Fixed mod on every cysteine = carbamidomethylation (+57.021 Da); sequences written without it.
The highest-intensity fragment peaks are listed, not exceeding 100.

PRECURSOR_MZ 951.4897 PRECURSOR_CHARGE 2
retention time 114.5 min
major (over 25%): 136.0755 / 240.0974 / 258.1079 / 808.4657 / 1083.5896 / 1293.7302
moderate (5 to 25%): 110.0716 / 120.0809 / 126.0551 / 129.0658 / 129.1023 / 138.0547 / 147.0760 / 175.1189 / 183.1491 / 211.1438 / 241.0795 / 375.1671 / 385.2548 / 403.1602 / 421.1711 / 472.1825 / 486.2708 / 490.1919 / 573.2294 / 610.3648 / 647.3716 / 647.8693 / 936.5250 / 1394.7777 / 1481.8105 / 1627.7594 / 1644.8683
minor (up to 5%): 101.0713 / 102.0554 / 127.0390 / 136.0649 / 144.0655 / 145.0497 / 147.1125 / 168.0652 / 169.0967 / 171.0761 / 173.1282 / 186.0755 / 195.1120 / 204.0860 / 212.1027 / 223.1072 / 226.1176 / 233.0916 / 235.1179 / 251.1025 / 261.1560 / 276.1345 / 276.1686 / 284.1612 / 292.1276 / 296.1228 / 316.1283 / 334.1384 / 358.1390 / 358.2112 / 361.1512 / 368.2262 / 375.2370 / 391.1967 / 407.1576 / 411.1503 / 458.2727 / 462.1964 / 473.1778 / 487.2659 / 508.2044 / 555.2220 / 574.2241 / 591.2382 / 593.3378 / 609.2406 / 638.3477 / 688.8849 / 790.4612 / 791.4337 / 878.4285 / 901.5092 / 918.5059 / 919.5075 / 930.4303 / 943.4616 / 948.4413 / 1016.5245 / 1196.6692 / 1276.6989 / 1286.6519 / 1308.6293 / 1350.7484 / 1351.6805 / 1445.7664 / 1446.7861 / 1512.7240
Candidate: EQYSTPIFQPTPQPLR
Est. probability: 99%
Alternative assignments: none
PTMs: none
Calculated mass: 1900.9683 Da
Error: -1.8 ppm
Explained intensity: 74%
Precursor neutral mass: 1900.965 Da
Order taken from the database: E1-Q2, P10-T11, P12-Q13, P14-L15
What each peak is: {"101.0713": "immonium Q", "102.0554": "a1", "120.0809": "immonium F", "136.0755": "immonium Y", "175.1189": "y1", "183.1491": "int. PI-CO", "211.1438": "int. PI", "223.1072": "int. YS-CO", "226.1176": "int. QP", "233.0916": "int. YS-H2O", "240.0974": "b2-H2O", "241.0795": "b2-NH3", "251.1025": "int. YS", "258.1079": "b2", "276.1345": "int. FQ", "292.1276": "int. QY", "358.2112": "int. PIF", "368.2262": "y3-NH3", "385.2548": "y3", "403.1602": "b3-H2O", "421.1711": "b3", "486.2708": "int. PIFQ", "490.1919": "b4-H2O", "508.2044": "b4", "591.2382": "b5-H2O", "593.3378": "y5-NH3", "610.3648": "y5", "647.3716": "y11^2+", "647.8693": "y11^2+ 13C", "688.8849": "y12-H2O^2+", "790.4612": "y7-H2O", "791.4337": "y7-NH3", "808.4657": "y7", "918.5059": "y8-H2O", "936.5250": "y8", "948.4413": "b8-H2O", "1083.5896": "y9", "1196.6692": "y10", "1276.6989": "y11-NH3", "1293.7302": "y11", "1394.7777": "y12", "1481.8105": "y13", "1644.8683": "y14"}

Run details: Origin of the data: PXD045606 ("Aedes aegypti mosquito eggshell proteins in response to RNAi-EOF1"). Species of origin: Aedes aegypti aegypti. Sample conditions: material: eggshell from mature ovarian follicles; extract: 6 M guanidine hydrochloride extraction, gel band; time: 4 days after blood meal. The digesting enzyme was trypsin. The mass spectrometer was Q Exactive Plus.